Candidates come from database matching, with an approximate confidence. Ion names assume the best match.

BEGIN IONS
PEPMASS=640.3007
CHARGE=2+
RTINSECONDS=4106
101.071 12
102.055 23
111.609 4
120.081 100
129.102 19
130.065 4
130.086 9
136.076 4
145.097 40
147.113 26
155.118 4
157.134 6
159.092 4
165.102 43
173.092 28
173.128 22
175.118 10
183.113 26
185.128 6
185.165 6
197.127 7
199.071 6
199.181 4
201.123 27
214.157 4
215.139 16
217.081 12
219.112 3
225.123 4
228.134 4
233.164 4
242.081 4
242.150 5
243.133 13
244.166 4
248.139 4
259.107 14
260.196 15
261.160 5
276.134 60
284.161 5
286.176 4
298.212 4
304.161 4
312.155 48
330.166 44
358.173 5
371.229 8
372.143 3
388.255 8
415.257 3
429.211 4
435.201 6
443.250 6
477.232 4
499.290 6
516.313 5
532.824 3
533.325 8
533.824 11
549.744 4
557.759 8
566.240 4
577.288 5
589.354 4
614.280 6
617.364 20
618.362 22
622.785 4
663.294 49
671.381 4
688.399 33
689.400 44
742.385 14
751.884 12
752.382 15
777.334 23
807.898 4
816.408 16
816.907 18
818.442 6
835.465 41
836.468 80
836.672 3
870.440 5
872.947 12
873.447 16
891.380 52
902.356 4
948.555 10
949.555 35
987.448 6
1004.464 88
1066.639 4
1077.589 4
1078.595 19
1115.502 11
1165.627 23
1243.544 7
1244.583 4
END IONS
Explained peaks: [(101.071, "imm(Q)"), (102.055, "imm(E)"), (120.081, "imm(F)"), (175.118, "y1"), (248.139, "a2"), (259.107, "b2-17"), (276.134, "b2"), (304.161, "y2"), (435.201, "y3"), (557.759, "y9-18^2"), (566.240, "y4"), (663.294, "y5"), (777.334, "y6"), (891.380, "y7"), (1004.464, "y8"), (1115.502, "y9-17")]
Rank 1: FQLNNPMMER - 0.99
PTMs: none
Chemical formula: C54H86N16O16S2
Share of listed intensity explained: 30%
Bonds covered: 8 of 9
Neutral mass: 1278.587 Da
Probably co-isolated: LSELFATQQLK, charge 2, m/z 639.36; its peaks: y1 147.113, b2 201.123, y2 260.196, b3 330.166, y3 388.255, b4 443.250, y4 516.313, y5 617.364, y6 688.399, y7 835.465, y8 948.555, y9 1077.589

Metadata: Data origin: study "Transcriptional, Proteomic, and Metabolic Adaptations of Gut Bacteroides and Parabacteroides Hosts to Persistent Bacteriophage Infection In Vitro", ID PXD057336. Protease: trypsin. How were the spectra acquired? On Orbitrap Exploris 480, using HCD.